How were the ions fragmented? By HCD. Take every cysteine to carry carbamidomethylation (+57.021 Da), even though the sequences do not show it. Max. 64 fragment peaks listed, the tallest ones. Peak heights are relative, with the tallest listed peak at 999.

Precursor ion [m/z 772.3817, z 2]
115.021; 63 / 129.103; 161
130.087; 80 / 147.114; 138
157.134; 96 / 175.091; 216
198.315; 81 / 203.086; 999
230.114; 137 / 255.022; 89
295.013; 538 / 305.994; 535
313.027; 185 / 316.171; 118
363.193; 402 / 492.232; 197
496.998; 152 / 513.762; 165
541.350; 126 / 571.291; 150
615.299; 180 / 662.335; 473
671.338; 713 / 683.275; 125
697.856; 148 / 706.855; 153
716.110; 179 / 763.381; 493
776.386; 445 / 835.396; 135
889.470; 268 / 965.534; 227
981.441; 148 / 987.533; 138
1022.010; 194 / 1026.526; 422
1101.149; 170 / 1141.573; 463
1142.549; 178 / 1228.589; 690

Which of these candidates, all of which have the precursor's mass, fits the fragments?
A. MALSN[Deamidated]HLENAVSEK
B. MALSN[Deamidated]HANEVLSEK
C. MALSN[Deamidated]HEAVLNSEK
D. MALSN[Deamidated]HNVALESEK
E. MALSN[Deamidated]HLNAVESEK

E

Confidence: secure
Ions assigned:
m/z 203.086: b2+
m/z 671.338: y12++
m/z 1228.589: y11+
m/z 763.381: parent-H2O++
m/z 662.335: y6+
m/z 1141.573: y10+
m/z 776.386: y7+
m/z 1026.526: y9+
m/z 363.193: y3+
m/z 889.470: y8+
m/z 175.091: a2+
m/z 492.232: y4+
m/z 513.762: y9++
m/z 129.103: y1-H2O+
m/z 706.855: y13++
m/z 571.291: y10++
m/z 697.856: y13-H2O++
m/z 147.114: y1+
m/z 316.171: b3+
m/z 130.087: y1-NH3+